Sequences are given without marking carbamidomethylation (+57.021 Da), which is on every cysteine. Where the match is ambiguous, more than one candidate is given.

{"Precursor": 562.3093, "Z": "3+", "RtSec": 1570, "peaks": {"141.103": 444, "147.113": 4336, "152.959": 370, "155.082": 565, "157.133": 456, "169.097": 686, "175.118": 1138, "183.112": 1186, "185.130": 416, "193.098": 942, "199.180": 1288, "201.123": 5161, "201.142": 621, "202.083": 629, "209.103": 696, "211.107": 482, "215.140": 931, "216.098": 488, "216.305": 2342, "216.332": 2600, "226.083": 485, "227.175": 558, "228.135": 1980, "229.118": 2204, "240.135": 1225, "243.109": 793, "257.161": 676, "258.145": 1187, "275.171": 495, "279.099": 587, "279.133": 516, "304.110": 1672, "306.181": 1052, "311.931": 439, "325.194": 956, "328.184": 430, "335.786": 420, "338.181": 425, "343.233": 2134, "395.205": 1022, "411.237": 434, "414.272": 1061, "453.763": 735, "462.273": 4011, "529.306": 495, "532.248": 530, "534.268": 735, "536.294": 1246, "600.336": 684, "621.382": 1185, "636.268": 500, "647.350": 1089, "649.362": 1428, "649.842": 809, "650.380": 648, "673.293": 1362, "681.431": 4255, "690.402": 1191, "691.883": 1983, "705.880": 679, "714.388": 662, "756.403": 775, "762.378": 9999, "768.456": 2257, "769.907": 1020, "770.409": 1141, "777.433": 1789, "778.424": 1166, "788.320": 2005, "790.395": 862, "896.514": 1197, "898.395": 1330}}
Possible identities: {"DLVYRDPARPNIQK": "90%"}
Modified residues: none
Formula: C74H121N23O22
Calculated monoisotopic mass: 1683.9057 Da
Precursor error: +0.2 ppm
Matched intensity: 38%
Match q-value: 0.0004
From protein: Follitropin subunit beta (FSHB, P04837)
Location: 54-67
Taxon: Bos taurus
Residues the ladder does not order: D1-L2, Y4-R5, P7-I12
Fragment ions:
147.113 y1
275.171 y2
462.273 y8²⁺
229.118 b2
328.184 b3
647.350 b5
762.378 b6
705.880 b12²⁺
769.907 b13²⁺
257.161 y2-H2O
258.145 y2-NH3
453.763 y8-NH3²⁺
211.107 b2-H2O
201.123 a2
532.248 int(YRDP)
534.268 int(VYRD)
536.294 int(PARPN)
770.409 b13²⁺ M+1
Probably mixed in: LNQSPGLAPVK (2+), giving b2 228.135, y3 343.233, y4 414.272, y7 681.431, y8 768.456, y9 896.514

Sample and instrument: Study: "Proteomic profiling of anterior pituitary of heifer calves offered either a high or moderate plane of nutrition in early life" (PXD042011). The origin of the sample is Bos taurus. Conditions of this sample: material: anterior pituitary; time: 21 weeks of age. Protein digestion was performed with trypsin. Instrument: Q Exactive HF; fragmentation: HCD.